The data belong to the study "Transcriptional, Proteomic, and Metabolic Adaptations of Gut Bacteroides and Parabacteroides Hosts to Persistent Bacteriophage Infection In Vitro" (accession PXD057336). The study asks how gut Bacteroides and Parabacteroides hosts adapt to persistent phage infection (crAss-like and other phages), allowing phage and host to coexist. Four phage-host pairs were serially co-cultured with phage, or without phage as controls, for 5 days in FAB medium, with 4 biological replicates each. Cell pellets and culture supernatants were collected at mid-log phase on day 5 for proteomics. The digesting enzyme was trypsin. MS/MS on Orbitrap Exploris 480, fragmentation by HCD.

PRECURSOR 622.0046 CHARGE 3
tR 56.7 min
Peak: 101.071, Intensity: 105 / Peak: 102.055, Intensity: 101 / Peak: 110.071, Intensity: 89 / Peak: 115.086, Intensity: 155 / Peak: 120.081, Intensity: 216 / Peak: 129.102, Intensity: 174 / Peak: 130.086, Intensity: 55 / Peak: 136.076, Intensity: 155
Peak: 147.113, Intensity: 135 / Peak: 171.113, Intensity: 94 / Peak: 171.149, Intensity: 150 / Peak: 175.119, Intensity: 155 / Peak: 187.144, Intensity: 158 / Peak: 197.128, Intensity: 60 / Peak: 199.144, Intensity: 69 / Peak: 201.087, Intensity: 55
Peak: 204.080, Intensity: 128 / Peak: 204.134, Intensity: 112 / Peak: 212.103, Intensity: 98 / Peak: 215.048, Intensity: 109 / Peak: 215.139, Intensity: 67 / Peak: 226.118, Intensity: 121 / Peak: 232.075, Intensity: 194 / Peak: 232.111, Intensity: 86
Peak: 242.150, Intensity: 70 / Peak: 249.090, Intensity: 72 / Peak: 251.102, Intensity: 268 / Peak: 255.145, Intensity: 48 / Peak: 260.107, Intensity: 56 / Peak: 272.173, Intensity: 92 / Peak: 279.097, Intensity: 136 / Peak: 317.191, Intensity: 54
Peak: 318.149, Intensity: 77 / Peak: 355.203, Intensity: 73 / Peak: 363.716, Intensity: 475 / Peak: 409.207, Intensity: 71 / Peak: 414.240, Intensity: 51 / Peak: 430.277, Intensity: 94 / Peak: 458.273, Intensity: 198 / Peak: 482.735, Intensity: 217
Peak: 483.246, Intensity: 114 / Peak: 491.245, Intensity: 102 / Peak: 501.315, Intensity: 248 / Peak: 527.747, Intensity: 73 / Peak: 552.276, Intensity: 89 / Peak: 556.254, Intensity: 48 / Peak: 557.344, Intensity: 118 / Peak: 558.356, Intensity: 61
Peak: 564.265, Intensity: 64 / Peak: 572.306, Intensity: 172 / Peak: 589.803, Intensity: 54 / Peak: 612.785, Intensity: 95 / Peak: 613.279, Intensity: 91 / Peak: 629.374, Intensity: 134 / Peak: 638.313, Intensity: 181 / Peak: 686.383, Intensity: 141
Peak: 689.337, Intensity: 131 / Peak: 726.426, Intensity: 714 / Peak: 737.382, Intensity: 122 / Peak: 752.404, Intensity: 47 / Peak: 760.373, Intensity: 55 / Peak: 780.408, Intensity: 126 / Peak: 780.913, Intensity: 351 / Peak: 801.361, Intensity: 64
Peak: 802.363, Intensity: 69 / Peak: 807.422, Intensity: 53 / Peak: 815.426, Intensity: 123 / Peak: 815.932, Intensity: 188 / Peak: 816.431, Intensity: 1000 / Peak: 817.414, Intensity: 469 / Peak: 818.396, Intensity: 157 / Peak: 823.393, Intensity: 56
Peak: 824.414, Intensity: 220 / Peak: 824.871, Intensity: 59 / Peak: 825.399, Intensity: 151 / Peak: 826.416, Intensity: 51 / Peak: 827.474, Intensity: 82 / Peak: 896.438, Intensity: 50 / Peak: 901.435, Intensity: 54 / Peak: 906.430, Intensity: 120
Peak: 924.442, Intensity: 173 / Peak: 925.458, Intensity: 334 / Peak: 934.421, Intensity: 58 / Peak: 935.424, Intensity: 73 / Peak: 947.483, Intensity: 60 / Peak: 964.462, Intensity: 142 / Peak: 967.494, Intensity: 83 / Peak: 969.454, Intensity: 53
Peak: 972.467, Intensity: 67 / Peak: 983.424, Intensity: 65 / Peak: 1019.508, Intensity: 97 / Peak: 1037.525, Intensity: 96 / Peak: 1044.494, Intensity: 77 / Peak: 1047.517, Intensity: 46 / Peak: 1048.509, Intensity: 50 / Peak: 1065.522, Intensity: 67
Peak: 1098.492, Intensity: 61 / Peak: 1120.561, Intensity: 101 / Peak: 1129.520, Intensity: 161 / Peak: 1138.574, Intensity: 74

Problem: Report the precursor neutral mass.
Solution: 1862.992 Da, from (m/z − 1.00728) × 3.

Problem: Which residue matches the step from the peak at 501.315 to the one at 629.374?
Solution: The residue mass of glutamine (Q) is 128.059, which matches the gap of 128.059.

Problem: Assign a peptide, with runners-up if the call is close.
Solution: IQTVHDETLTPQAIAAR (99%)

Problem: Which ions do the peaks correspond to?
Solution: {"175.119": "y1", "317.191": "y3", "430.277": "y4", "501.315": "y5", "629.374": "y6", "726.426": "y7", "363.716": "y7++", "827.474": "y8", "414.240": "y8++", "242.150": "b2", "823.393": "b7", "924.442": "b8", "1037.525": "b9", "1138.574": "b10", "355.203": "y7-NH3++", "752.404": "y14-H2O++", "906.430": "b8-H2O", "1019.508": "b9-H2O", "1120.561": "b10-H2O", "101.071": "immonium Q", "102.055": "immonium E", "110.071": "immonium H"}
Apparently also in the isolation window: IGM(ox)TSVFSAEGK/2 at m/z 621.81, with y1 147.113, b2 171.113, y2 204.134, b3 318.149, y5 491.245, y6 638.313, y7 737.382, y8 824.414, y9 925.458, y11 1129.520